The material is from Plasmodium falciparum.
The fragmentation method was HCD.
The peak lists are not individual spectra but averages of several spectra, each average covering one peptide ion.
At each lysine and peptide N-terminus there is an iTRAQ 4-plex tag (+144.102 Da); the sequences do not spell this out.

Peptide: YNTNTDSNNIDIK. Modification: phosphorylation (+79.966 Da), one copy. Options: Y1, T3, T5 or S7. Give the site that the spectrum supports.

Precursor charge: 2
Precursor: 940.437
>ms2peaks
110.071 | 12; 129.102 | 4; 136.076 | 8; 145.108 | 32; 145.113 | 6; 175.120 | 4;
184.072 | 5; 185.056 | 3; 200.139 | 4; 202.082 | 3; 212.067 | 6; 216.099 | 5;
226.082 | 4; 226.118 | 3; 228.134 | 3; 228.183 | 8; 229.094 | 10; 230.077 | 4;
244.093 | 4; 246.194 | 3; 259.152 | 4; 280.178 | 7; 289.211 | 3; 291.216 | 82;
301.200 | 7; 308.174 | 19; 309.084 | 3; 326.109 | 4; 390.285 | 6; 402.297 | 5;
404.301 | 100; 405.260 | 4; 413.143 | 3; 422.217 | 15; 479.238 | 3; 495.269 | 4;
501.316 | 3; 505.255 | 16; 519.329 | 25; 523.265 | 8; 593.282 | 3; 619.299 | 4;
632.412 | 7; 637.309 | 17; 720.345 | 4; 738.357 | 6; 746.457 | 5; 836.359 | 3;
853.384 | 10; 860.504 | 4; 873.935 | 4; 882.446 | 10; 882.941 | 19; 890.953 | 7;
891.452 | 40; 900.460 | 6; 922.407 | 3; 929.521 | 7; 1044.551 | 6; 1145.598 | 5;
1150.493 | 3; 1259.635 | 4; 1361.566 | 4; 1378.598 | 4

Assigned site S7: YNTNTDS[Phospho]NNIDIK. b5 at 738.357 and b6 at 853.384 will fit S7 but will not fit T5. The fragment evidence, b4 at 637.309, b5 at 738.357 and b6 at 853.384, agrees with S7 but not with T3. For b1 at 308.174, b2 at 422.217 and b4 at 637.309, S7 gives a match and placement on Y1 gives none.

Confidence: confident, 99%
Fragment annotation: imm Y at 136.076, intact tag at 145.108, internal NI-CO at 200.139, internal NT at 216.099, internal NI at 228.134, internal NN at 229.094, a1 at 280.178, y1 at 291.216, b1 at 308.174, y2 at 404.301, b2 at 422.217, a3 at 495.269, y3-H2O at 501.316, b3-H2O at 505.255, y3 at 519.329, b3 at 523.265, b4-H2O at 619.299, y4 at 632.412, b4 at 637.309, b5-H2O at 720.345, b5 at 738.357, y5 at 746.457, b6-NH3 at 836.359, b6 at 853.384, y6 at 860.504, precursor-H3PO4++ at 891.452, b7-H3PO4 at 922.407, y7-H3PO4 at 929.521, y8-H3PO4 at 1044.551, y9-H3PO4 at 1145.598, b9-H3PO4 at 1150.493, y10-H3PO4 at 1259.635, b10 at 1361.566, b11-H3PO4 at 1378.598